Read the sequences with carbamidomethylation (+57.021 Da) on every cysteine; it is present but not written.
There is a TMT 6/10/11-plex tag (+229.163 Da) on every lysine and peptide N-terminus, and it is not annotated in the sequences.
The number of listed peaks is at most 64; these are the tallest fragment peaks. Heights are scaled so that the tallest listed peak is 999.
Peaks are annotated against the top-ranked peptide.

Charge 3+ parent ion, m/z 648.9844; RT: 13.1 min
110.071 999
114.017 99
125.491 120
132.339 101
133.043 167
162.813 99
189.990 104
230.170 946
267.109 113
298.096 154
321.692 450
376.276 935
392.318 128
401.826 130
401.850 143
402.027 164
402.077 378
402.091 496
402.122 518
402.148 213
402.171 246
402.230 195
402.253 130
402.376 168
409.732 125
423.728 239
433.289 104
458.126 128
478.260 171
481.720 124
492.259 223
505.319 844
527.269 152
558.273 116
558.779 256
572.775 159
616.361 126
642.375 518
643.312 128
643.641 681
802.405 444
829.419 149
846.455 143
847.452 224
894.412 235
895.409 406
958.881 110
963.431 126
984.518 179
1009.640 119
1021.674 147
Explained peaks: [(376.276, "y1"), (505.319, "y2"), (642.375, "y3"), (321.692, "y3^2"), (802.405, "y4"), (481.720, "y5^2"), (616.361, "b3"), (846.455, "b5"), (423.728, "b5^2"), (492.259, "b6^2"), (829.419, "b5-NH3"), (643.312, "p-NH3^3"), (458.126, "int. HCC"), (110.071, "imm. H"), (133.043, "imm. C(cam)"), (230.170, "cleaved tag")]
Plausible peptides: {"RTETEHCCHEK": "confident"}
Modified residues: only the fixed ones; Mass error: -1.7 ppm; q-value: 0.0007; Organism: Rattus norvegicus; Neutral mass: 1943.931 Da; Stretches of unproven order: R1-E3, T4-E5

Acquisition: The sample material stems from Rattus norvegicus. The digestion used trypsin. Precursors were fragmented using HCD; instrument: Q Exactive.